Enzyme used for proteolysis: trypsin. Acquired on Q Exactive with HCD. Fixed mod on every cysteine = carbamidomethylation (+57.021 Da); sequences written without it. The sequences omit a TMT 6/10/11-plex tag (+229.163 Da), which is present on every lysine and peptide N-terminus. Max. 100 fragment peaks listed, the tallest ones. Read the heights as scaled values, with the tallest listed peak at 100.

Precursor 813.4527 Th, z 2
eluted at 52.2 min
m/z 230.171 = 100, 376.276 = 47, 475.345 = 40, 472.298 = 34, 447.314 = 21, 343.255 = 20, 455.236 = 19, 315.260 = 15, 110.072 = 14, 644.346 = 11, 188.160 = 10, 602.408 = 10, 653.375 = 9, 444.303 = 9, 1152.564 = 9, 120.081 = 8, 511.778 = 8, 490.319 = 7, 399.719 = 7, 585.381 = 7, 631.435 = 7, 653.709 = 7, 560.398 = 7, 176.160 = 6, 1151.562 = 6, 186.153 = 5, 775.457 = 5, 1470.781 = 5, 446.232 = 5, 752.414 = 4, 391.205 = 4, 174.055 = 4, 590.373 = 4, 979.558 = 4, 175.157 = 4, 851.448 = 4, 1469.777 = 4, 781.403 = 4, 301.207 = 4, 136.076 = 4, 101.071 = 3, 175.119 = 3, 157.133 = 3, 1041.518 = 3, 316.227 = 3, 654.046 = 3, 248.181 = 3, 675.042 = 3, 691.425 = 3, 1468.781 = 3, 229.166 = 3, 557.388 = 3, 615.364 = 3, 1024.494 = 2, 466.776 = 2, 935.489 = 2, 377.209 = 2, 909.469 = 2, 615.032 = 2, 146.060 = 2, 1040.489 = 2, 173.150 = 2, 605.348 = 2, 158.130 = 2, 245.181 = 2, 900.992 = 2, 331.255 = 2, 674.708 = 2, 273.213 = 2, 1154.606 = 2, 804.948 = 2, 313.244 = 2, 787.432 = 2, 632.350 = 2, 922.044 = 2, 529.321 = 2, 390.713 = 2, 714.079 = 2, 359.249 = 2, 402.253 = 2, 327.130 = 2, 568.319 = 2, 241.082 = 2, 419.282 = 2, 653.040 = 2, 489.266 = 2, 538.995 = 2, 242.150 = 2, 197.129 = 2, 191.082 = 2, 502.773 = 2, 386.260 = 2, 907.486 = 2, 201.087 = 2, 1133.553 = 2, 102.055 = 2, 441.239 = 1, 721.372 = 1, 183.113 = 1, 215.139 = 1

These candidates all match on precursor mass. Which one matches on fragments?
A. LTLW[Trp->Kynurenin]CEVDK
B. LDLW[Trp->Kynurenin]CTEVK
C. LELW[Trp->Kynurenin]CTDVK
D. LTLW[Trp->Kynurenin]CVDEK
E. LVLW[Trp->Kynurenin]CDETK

C
Counting the matched b and y ions gives 6 for A, 4 for B, 13 for C, 5 for D and 2 for E.

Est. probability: 0.90
Annotation: E immonium 102.055, whole tag 230.171, a_1 315.260, b_1 343.255, y_1-NH3 359.249, y_1 376.276, a_2 444.303, b_2 472.298, y_2 475.345, a_3 557.388, b_3 585.381, y_3 590.373, y_4 691.425, b_4 775.457, y_5 851.448, a_5 907.486, b_5 935.489, y_6-NH3 1024.494, y_6 1041.518, b_7-H2O 1133.553, b_7 1151.562, y_7 1154.606